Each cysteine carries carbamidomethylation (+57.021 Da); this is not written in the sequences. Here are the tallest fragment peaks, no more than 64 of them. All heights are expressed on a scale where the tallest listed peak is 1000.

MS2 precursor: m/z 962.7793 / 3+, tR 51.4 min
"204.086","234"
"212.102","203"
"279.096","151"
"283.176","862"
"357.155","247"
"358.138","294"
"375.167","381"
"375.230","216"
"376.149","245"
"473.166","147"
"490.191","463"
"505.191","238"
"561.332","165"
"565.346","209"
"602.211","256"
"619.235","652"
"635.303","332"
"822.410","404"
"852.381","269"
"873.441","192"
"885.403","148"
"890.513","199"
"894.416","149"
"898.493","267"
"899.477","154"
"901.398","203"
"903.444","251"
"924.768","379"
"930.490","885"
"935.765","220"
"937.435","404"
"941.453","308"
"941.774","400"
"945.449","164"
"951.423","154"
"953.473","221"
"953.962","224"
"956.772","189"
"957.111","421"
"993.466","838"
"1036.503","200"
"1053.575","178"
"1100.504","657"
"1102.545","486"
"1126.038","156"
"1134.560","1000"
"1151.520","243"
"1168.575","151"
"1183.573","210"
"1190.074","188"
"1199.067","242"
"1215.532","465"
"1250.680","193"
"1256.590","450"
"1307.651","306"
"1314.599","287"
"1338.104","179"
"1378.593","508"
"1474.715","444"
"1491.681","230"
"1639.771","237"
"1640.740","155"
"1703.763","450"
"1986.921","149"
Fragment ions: {"375.230": "y3", "561.332": "y5", "822.410": "y7", "937.435": "y8", "1100.504": "y9", "1215.532": "y10", "1378.593": "y11", "1491.681": "y12", "1703.763": "y14", "852.381": "y14²⁺", "993.466": "y17²⁺", "1134.560": "y20²⁺", "1199.067": "y21²⁺", "1256.590": "y22²⁺", "1338.104": "y23²⁺", "924.768": "y24³⁺", "212.102": "b2", "375.167": "b3", "490.191": "b4", "619.235": "b5", "901.398": "b8", "1183.573": "b11", "873.441": "y8-CH4SO", "1036.503": "y9-CH4SO", "1314.599": "y11-CH4SO", "1102.545": "y20-CH4SO²⁺", "1126.038": "y20-NH3²⁺", "1190.074": "y21-H2O²⁺", "357.155": "b3-H2O", "358.138": "b3-NH3", "473.166": "b4-NH3", "602.211": "b5-NH3", "885.403": "b16-NH3²⁺", "956.772": "parent-H2O³⁺", "957.111": "parent-NH3³⁺", "279.096": "internal YD", "283.176": "internal PGK", "376.149": "internal PYD", "505.191": "internal PYDE", "565.346": "internal PGKPGK"}
Best match: NPYDEPGKPGKPDIYDYDNM(ox)SVSLR [99%]
Matched intensity: 69%; Bond coverage: 15 of 24; Observed mass: 2885.316 Da; Residues the ladder does not order: P6-K8, P9-K11, P12-D13, N19-M20, S21-V22, S23-R25

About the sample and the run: Species sampled: Nasonia vitripennis. Peptides were produced with trypsin as the protease. MS instrument: Q Exactive HF.